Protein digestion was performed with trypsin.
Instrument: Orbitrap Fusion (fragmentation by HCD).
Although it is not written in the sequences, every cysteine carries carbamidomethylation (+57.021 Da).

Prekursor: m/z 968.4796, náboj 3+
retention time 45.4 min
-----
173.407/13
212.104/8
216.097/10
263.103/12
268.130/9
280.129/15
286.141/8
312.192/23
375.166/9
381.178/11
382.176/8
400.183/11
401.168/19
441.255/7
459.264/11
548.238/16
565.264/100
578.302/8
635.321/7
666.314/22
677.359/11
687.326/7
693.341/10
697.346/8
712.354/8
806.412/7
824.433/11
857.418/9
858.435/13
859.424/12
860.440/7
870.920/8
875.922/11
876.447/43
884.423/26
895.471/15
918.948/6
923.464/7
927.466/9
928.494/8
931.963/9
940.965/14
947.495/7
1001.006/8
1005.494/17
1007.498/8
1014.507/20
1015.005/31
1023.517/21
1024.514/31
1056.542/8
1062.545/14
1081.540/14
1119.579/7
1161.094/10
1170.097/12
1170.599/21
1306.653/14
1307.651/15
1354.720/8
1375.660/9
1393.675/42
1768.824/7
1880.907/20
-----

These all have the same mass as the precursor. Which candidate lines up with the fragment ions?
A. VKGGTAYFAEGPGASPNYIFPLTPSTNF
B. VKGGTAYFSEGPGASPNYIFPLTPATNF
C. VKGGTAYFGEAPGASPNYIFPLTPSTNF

VKGGTAYFAEGPGASPNYIFPLTPSTNF, listed as A. Matched b and y ions stand at 20 for A, 5 for B and 18 for C.

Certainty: 99%
Peak labels: y2 +NF 280.129; y3 +T 381.178; y5 +PS 565.264; y6 +T 666.314; y8 +PL 876.447; y9 +F 1023.517; b7 677.359; b8 +F 824.433; b9 +A 895.471; b10 +E 1024.514; b11 +G 1081.540; b14 +PGA 1306.653; b15 +S 1393.675; b15++ 697.346; b18++ +PNY 884.423; b19 +I 1880.907; b19++ 940.965; b20++ +F 1014.507; b22++ +PL 1119.579; b23++ +T 1170.097; y2-NH3 263.103; y5-NH3 548.238; y8-H2O 858.435; y8-NH3 859.424; y9-H2O 1005.494; b8-H2O 806.412; b10-NH3 1007.498; b15-H2O 1375.660; b18-NH3++ 875.922; b19-H2O++ 931.963; b23-H2O++ 1161.094; int(PN) 212.104; int(TN) 216.097; int(TPS-H2O) 268.130; int(TPS) 286.141; int(PLT) 312.192; int(PNY) 375.166; int(AYF) 382.176; int(PSTN) 400.183; int(FPLT) 459.264; int(PNYIF) 635.321; b20++ iso1 1015.005; b23++ iso1 1170.599; b14 iso1 1307.651